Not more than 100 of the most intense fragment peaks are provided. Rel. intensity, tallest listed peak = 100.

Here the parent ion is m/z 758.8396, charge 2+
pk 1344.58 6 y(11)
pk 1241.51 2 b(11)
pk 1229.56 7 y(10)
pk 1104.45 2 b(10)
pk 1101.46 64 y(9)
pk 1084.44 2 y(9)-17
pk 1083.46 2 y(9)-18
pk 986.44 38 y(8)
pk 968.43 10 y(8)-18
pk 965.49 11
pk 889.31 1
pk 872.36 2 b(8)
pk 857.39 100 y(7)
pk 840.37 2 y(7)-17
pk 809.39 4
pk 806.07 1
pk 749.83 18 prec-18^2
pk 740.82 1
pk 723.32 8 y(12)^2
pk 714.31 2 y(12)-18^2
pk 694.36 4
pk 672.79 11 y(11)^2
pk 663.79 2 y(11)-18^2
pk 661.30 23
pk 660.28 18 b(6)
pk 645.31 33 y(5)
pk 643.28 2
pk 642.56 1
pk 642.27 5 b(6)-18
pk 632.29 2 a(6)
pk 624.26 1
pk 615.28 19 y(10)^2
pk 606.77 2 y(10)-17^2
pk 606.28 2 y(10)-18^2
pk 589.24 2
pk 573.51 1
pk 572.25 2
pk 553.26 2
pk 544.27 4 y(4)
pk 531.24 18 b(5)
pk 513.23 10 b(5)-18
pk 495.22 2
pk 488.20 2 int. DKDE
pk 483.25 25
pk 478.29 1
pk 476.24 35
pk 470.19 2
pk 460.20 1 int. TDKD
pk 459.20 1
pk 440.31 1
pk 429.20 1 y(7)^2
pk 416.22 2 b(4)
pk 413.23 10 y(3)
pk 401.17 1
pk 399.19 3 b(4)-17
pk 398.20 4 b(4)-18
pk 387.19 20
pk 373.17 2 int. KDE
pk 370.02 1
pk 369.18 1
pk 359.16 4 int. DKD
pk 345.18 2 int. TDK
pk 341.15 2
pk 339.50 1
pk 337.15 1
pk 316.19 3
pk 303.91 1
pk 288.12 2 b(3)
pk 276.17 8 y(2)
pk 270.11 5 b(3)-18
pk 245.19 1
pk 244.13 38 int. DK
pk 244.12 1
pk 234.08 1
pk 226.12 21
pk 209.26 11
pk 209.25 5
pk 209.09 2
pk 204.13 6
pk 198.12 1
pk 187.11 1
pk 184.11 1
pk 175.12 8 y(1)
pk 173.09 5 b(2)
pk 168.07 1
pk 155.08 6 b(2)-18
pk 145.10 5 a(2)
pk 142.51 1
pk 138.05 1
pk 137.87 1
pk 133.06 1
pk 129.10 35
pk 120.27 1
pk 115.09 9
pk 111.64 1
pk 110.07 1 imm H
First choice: ATDKDEPDTMHTR
Confidence in the match: 99%
Modifications: none | Molecular formula: C60H97N19O25S | Precursor mass error: +1.5 ppm | Share of listed intensity explained: 66% | Backbone bonds with an ion: 11 of 12 | Residues whose order the peaks leave open: P7-D8

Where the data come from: Material from Homo sapiens was analysed. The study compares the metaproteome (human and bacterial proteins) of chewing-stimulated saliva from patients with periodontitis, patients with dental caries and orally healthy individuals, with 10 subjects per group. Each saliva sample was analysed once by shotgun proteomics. MS2 fragmentation method: HCD.